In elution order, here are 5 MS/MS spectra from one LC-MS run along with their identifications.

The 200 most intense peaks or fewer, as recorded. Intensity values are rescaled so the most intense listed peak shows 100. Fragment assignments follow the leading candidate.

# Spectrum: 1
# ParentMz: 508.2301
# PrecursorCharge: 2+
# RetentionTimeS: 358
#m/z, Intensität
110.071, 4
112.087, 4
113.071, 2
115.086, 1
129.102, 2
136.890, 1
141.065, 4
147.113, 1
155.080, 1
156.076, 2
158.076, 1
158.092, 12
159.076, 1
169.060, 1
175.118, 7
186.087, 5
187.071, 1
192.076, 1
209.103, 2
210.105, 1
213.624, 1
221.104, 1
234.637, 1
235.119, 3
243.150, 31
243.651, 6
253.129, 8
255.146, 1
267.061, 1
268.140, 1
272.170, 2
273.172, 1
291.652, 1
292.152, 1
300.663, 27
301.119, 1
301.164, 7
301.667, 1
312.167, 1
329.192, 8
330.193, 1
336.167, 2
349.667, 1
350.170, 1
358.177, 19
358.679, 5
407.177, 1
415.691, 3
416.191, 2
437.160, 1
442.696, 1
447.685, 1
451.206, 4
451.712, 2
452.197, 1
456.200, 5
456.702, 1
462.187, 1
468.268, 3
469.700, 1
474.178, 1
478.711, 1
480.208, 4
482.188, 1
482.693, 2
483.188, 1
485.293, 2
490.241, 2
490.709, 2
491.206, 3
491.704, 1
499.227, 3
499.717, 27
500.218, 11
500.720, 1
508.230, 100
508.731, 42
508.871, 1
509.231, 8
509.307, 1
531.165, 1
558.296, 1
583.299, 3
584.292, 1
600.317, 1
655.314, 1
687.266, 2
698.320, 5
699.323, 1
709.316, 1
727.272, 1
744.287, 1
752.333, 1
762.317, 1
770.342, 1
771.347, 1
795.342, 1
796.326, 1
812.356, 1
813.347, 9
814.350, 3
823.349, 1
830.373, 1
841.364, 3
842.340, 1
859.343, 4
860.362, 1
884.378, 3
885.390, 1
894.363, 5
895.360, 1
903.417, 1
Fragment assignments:
175.118 y(1)
272.170 y(2)
329.192 y(3)
485.293 y(4)
243.150 y(4)++
600.317 y(5)
300.663 y(5)++
358.177 y(6)++
830.373 y(7)
415.691 y(7)++
451.206 y(8)++
186.087 b(2)
531.165 b(5)
687.266 b(6)
744.287 b(7)
255.146 y(2)-NH3
312.167 y(3)-NH3
468.268 y(4)-NH3
234.637 y(4)-NH3++
583.299 y(5)-NH3
292.152 y(5)-NH3++
698.320 y(6)-NH3
349.667 y(6)-NH3++
812.356 y(7)-H2O
813.347 y(7)-NH3
407.177 y(7)-NH3++
884.378 y(8)-NH3
442.696 y(8)-NH3++
169.060 b(2)-NH3
158.092 a(2)
499.227 precursor-H2O++
499.717 precursor-NH3++
508.230 precursor++
155.080 internal-GP
159.076 internal-AD-CO
187.071 internal-AD
112.087 R-NH3 immonium
243.651 y(4)++ isotope
273.172 y(2) isotope
301.164 y(5)++ isotope
301.667 y(5)++ 2nd isotope
330.193 y(3) isotope
350.170 y(6)-NH3++ isotope
358.679 y(6)++ isotope
416.191 y(7)++ isotope
500.218 precursor-NH3++ isotope
500.720 precursor-NH3++ 2nd isotope
508.731 precursor++ isotope
509.231 precursor++ 2nd isotope
699.323 y(6)-NH3 isotope
814.350 y(7)-NH3 isotope
Top candidate: NADDDRGPR
How sure: high

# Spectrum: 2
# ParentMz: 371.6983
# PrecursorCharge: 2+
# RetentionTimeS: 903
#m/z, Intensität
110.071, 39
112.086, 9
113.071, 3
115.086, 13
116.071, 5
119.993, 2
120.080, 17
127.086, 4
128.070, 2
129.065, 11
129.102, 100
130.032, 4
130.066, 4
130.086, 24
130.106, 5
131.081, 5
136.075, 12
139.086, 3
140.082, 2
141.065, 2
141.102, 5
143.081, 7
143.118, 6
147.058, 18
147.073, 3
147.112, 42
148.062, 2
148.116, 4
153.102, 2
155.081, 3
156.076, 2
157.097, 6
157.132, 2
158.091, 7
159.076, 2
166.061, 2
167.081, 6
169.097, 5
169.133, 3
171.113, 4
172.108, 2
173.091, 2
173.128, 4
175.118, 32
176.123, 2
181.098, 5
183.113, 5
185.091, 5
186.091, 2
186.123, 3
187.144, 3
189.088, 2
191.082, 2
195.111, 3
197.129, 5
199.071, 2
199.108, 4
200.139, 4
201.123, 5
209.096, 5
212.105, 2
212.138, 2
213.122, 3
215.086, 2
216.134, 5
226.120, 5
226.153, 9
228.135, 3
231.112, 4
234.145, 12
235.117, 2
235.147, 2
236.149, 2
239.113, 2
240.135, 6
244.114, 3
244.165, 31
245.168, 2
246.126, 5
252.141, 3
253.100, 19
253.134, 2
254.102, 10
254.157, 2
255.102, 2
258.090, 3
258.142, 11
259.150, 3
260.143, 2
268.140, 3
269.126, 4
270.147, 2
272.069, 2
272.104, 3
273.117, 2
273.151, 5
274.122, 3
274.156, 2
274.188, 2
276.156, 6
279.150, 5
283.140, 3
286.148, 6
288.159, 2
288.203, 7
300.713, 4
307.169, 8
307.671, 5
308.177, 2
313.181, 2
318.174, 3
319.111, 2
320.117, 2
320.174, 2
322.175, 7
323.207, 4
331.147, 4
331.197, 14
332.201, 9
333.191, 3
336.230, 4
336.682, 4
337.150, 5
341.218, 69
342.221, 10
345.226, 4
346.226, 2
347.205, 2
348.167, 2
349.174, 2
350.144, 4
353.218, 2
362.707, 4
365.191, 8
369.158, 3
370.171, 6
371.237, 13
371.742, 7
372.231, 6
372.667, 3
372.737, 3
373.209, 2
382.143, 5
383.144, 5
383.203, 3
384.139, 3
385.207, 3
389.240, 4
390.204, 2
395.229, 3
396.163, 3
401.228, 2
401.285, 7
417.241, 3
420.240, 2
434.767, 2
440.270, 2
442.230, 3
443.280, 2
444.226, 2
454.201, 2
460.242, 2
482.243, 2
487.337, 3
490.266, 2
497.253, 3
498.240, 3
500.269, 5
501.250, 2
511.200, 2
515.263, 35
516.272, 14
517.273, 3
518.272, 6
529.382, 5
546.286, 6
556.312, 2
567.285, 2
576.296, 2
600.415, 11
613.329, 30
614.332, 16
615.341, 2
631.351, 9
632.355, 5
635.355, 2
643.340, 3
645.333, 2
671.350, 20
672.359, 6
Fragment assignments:
147.112 y(1)
244.165 y(2)
341.218 y(3)
515.263 y(4)
671.350 y(6)
129.065 b(2)
228.135 b(3)
129.102 y(1)-H2O
130.086 y(1)-NH3
226.153 y(2)-H2O
323.207 y(3)-H2O
497.253 y(4)-H2O
498.240 y(4)-NH3
200.139 a(3)
369.158 internal-C[+71.0371]PP
148.116 y(1) isotope
245.168 y(2) isotope
342.221 y(3) isotope
672.359 y(6) isotope
Top candidate: AGVC[+71.0371]PPK
How sure: fairly high

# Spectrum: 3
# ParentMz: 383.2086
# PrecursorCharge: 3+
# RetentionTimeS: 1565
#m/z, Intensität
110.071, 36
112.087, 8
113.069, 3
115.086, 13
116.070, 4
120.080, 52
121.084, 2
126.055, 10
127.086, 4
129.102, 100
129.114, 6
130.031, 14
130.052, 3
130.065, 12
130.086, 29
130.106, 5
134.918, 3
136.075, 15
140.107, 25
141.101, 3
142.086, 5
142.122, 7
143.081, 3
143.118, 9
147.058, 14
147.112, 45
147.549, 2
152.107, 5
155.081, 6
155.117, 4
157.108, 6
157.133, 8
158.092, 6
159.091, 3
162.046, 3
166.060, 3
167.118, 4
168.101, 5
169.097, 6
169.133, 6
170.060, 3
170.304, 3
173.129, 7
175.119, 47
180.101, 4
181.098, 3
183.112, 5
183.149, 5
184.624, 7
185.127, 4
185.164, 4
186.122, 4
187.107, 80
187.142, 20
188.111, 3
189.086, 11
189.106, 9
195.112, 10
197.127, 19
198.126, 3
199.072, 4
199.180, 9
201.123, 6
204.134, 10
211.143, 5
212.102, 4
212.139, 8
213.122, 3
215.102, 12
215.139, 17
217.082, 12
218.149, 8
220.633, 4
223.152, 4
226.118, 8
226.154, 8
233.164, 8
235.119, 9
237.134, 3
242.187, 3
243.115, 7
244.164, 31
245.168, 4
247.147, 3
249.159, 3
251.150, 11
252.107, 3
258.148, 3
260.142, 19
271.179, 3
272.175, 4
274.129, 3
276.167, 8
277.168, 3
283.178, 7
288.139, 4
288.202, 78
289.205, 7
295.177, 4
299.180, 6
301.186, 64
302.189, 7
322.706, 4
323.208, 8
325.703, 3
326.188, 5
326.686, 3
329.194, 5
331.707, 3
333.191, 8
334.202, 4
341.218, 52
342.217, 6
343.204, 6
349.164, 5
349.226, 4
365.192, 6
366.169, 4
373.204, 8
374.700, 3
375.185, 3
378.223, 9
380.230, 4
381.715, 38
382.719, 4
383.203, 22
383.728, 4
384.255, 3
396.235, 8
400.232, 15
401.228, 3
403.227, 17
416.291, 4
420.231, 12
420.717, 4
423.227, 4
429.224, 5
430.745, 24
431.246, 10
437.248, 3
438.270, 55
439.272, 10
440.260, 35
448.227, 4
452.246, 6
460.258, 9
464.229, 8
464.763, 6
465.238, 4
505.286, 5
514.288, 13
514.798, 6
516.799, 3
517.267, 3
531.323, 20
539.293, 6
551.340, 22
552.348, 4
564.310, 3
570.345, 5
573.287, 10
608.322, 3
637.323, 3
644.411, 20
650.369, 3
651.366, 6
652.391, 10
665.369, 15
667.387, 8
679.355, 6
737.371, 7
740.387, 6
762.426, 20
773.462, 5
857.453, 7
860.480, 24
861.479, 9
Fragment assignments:
175.119 y(1)
288.202 y(2)
403.227 y(3)
531.323 y(4)
644.411 y(5)
322.706 y(5)++
860.480 y(7)
430.745 y(7)++
288.139 b(2)
373.204 b(6)++
157.108 y(1)-H2O
158.092 y(1)-NH3
271.179 y(2)-NH3
378.223 y(6)-H2O++
147.058 a(1)
260.142 a(2)
112.087 R-NH3 immonium
129.114 R immonium
289.205 y(2) isotope
431.246 y(7)++ isotope
861.479 y(7) isotope
Top candidate: C[+71.0371]ISELKDIR
How sure: fairly high

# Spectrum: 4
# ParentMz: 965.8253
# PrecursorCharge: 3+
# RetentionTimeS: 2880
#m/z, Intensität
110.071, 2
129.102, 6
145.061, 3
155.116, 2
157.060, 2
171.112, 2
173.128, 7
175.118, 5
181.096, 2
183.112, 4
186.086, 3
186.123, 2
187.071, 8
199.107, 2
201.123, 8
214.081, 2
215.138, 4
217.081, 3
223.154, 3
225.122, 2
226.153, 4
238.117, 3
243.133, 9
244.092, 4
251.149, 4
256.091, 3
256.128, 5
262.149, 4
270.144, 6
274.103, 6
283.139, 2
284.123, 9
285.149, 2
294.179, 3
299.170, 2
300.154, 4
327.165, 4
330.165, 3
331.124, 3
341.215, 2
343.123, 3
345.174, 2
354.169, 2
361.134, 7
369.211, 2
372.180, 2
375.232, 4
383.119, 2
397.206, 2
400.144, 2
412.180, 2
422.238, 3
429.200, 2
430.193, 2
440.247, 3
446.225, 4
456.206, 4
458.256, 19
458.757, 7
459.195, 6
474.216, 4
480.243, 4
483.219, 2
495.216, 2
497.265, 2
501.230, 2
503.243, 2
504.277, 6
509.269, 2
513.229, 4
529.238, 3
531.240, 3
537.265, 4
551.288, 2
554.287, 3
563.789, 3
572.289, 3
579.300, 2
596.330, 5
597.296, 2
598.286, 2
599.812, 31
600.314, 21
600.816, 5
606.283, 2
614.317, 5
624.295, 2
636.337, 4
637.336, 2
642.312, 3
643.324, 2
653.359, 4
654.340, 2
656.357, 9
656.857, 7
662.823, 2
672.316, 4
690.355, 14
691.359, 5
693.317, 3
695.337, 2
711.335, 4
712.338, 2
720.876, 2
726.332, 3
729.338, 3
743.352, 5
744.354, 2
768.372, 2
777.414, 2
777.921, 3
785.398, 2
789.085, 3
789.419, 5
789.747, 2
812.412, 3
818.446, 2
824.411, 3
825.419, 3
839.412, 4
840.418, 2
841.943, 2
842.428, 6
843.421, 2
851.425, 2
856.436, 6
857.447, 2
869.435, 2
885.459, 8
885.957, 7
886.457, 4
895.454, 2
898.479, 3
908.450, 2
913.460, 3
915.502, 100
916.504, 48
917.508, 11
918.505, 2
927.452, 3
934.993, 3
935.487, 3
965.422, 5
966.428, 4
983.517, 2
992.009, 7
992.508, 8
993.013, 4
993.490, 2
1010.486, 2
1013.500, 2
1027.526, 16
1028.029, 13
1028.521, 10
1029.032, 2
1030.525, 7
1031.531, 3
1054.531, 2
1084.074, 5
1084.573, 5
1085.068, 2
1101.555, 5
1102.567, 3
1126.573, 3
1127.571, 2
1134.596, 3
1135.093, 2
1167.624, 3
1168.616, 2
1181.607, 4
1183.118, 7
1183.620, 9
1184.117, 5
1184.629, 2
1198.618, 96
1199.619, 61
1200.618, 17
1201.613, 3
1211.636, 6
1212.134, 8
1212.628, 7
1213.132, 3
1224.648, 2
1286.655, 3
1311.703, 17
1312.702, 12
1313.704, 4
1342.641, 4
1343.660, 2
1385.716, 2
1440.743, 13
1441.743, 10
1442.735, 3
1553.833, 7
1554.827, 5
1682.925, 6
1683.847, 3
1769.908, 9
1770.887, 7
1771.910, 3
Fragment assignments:
175.118 y(1)
262.149 y(2)
375.232 y(3)
504.277 y(4)
690.355 y(5)
818.446 y(6)
915.502 y(7)
458.256 y(7)++
1030.525 y(8)
1101.555 y(9)
551.288 y(9)++
1198.618 y(10)
599.812 y(10)++
1311.703 y(11)
656.357 y(11)++
1440.743 y(12)
720.876 y(12)++
1553.833 y(13)
777.414 y(13)++
841.943 y(14)++
1769.908 y(15)
885.459 y(15)++
934.993 y(16)++
992.009 y(17)++
1027.526 y(18)++
1084.074 y(19)++
1134.596 y(20)++
1183.118 y(21)++
1211.636 y(22)++
201.123 b(2)
345.174 b(4)
474.216 b(5)
531.240 b(6)
729.338 b(8)
842.428 b(9)
913.460 b(10)
1126.573 b(12)
1342.641 b(14)
898.479 y(7)-NH3
1013.500 y(8)-NH3
1181.607 y(10)-NH3
183.112 b(2)-H2O
270.144 b(3)-H2O
327.165 b(4)-H2O
456.206 b(5)-H2O
513.229 b(6)-H2O
711.335 b(8)-H2O
824.411 b(9)-H2O
895.454 b(10)-H2O
1010.486 b(11)-NH3
173.128 a(2)
446.225 a(5)
503.243 a(6)
145.061 internal-SG
171.112 internal-PT-CO
181.096 internal-PT-H2O
186.086 internal-AN
187.071 internal-GE
199.107 internal-PT
215.138 internal-TL
217.081 internal-SE
225.122 internal-EL-H2O
226.153 internal-PK
238.117 internal-GPT-H2O
243.133 internal-EL
244.092 internal-GEG
256.091 internal-SGE-H2O
256.128 internal-GPT
274.103 internal-SGE
284.123 internal-EGP
299.170 internal-LAN
330.165 internal-SEL
331.124 internal-SGEG
361.134 internal-SSGE
369.211 internal-GPTL
397.206 internal-LPAD
430.193 internal-NVSE
509.269 internal-PADPK
458.757 y(7)++ isotope
600.314 y(10)++ isotope
600.816 y(10)++ 2nd isotope
656.857 y(11)++ isotope
691.359 y(5) isotope
712.338 b(8)-H2O isotope
777.921 y(13)++ isotope
825.419 b(9)-H2O isotope
885.957 y(15)++ isotope
886.457 y(15)++ 2nd isotope
916.504 y(7) isotope
917.508 y(7) 2nd isotope
918.505 y(7) 3rd isotope
935.487 y(16)++ isotope
992.508 y(17)++ isotope
993.013 y(17)++ 2nd isotope
1028.029 y(18)++ isotope
1031.531 y(8) isotope
1084.573 y(19)++ isotope
1085.068 y(19)++ 2nd isotope
1102.567 y(9) isotope
1127.571 b(12) isotope
1135.093 y(20)++ isotope
1183.620 y(21)++ isotope
1184.117 y(21)++ 2nd isotope
1199.619 y(10) isotope
1200.618 y(10) 2nd isotope
1201.613 y(10) 3rd isotope
1212.134 y(22)++ isotope
1212.628 y(22)++ 2nd isotope
1213.132 y(22)++ 3rd isotope
1312.702 y(11) isotope
1313.704 y(11) 2nd isotope
1441.743 y(12) isotope
1442.735 y(12) 2nd isotope
1554.827 y(13) isotope
Top candidate: LSSGEGPTLANVSELELPADPKWELSR
How sure: high

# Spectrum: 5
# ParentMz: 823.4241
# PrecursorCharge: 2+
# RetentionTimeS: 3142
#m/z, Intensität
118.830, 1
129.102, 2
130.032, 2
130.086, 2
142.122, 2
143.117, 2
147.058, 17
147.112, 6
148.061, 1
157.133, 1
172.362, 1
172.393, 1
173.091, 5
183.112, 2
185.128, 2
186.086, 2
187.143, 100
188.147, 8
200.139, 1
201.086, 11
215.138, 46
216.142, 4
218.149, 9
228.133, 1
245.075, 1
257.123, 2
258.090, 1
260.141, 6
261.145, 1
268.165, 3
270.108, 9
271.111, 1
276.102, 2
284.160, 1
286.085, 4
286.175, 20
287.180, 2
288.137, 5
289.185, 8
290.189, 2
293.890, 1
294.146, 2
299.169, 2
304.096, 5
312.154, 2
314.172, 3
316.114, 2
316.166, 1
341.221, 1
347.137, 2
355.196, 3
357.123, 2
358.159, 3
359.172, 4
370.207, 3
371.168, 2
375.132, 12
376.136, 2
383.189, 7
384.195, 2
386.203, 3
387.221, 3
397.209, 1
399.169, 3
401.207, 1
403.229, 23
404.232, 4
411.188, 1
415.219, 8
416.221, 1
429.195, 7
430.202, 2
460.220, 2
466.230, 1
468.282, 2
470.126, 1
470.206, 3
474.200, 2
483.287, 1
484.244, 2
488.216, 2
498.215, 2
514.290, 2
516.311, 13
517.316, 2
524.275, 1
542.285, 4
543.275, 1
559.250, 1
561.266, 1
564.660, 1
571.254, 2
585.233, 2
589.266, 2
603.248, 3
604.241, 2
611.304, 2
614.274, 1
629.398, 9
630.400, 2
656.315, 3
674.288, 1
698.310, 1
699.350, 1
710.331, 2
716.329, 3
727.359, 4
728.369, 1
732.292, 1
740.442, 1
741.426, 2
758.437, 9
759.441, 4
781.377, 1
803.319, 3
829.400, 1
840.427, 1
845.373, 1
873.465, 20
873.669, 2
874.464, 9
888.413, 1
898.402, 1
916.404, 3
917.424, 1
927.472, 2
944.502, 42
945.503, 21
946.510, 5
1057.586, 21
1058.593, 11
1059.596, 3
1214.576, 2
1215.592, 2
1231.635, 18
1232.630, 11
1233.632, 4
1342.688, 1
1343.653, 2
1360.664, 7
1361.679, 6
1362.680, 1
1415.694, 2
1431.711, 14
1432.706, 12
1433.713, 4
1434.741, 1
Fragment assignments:
147.112 y(1)
218.149 y(2)
289.185 y(3)
403.229 y(4)
516.311 y(5)
629.398 y(6)
758.437 y(7)
873.465 y(8)
944.502 y(9)
1057.586 y(10)
1231.635 y(11)
1360.664 y(12)
1431.711 y(13)
215.138 b(2)
286.175 b(3)
415.219 b(4)
589.266 b(5)
888.413 b(8)
129.102 y(1)-H2O
130.086 y(1)-NH3
200.139 y(2)-H2O
386.203 y(4)-NH3
927.472 y(9)-NH3
1343.653 y(12)-NH3
268.165 b(3)-H2O
397.209 b(4)-H2O
571.254 b(5)-H2O
187.143 a(2)
387.221 a(4)
561.266 a(5)
157.133 internal-IA-CO
173.091 internal-AE-CO
185.128 internal-IA
186.086 internal-NA
201.086 internal-AE
228.133 internal-IN
245.075 internal-DE
257.123 internal-NAA
260.141 internal-C[+71.0371]L-CO
276.102 internal-EC[+71.0371]-CO
286.085 internal-EC[+71.0371]-H2O
288.137 internal-C[+71.0371]L
299.169 internal-INA
304.096 internal-EC[+71.0371]
314.172 internal-IAE
316.114 internal-ADE
357.123 internal-AEC[+71.0371]-H2O
358.159 internal-DEL
359.172 internal-C[+71.0371]LA
370.207 internal-INAA
375.132 internal-AEC[+71.0371]
429.195 internal-LADE
474.200 internal-C[+71.0371]LAD
488.216 internal-IAEC[+71.0371]
188.147 a(2) isotope
216.142 b(2) isotope
261.145 internal-C[+71.0371]L-CO isotope
287.180 b(3) isotope
290.189 y(3) isotope
376.136 internal-AEC[+71.0371] isotope
404.232 y(4) isotope
416.221 b(4) isotope
430.202 internal-LADE isotope
517.316 y(5) isotope
630.400 y(6) isotope
759.441 y(7) isotope
874.464 y(8) isotope
945.503 y(9) isotope
946.510 y(9) 2nd isotope
1058.593 y(10) isotope
1059.596 y(10) 2nd isotope
1232.630 y(11) isotope
1233.632 y(11) 2nd isotope
1361.679 y(12) isotope
1362.680 y(12) 2nd isotope
1432.706 y(13) isotope
1433.713 y(13) 2nd isotope
Top candidate: TIAEC[+71.0371]LADELINAAK
How sure: fairly high

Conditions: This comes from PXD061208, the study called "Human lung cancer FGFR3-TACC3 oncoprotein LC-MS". organism=Homo sapiens. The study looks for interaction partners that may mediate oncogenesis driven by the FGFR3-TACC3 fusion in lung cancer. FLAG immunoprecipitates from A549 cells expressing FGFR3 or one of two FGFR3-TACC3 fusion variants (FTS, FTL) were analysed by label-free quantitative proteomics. RIPA lysis, anti-FLAG M2 bead immunoprecipitation, FASP trypsin digestion; nanoLC (C18, 60 min gradient) on Orbitrap Exploris 480 with FAIMS (-40/-60 V), DDA HCD, label-free. Experimental condition: strain: A549; material: cell lysate immunoprecipitate; genotype: FGFR3 overexpression; extract: anti-FLAG immunoprecipitation. Protein digestion was performed with trypsin. Fragmentation was carried out by HCD, with Orbitrap Exploris 480 as the instrument.